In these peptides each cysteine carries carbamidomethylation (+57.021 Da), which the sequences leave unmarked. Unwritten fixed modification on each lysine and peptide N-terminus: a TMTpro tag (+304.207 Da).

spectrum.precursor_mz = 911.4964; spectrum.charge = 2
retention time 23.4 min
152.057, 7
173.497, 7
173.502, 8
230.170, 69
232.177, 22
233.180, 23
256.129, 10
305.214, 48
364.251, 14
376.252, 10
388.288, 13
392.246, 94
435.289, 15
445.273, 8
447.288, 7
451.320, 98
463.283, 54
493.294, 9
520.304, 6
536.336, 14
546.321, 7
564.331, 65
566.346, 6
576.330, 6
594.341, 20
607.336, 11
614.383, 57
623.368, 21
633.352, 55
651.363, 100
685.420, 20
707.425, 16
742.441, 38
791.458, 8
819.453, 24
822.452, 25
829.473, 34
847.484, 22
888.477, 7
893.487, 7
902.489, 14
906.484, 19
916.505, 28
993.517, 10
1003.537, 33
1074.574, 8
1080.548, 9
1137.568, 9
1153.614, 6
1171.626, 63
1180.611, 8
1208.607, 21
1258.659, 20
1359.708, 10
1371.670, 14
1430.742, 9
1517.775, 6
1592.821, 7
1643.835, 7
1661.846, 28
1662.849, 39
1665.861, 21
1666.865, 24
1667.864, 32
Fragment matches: 651.363 is b4, 451.320 is y1, 392.246 is b1, 564.331 is b3, 1171.626 is y9, 614.383 is y2, 633.352 is b4-H2O, 463.283 is b2, 305.214 is cleaved tag, 742.441 is y4, 829.473 is y5, 1003.537 is y7, 916.505 is y6, 819.453 is b6, 1208.607 is b11, 623.368 is a4, 1258.659 is y10, 685.420 is y3, 906.484 is b7, 435.289 is a2, 364.251 is a1, 1371.670 is b12, 536.336 is a3, 902.489 is precursor-H2O++, 1359.708 is y11, 993.517 is b8, 256.129 is SPA internal, 1137.568 is b10, 1430.742 is y12, 1080.548 is b9, 445.273 is b2-H2O, 1074.574 is y8, 791.458 is a6, 1180.611 is a11, 546.321 is b3-H2O, 888.477 is b7-H2O, 1153.614 is y9-H2O
Peptide: SATSPASSSGAYK - very strong
PTMs: only the fixed ones; Chemical formula: C66[13C]14H130N16[15N]4O27; Share of listed intensity explained: 70%; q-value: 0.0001; Precursor neutral mass: 1820.978 Da; Stretches of unproven order: none

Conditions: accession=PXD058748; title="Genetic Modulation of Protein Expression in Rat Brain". Species: Rattus norvegicus. Sample details: material: whole brain. The sample was digested using trypsin. Peptides were fragmented with HCD and the spectra were recorded on Orbitrap Fusion.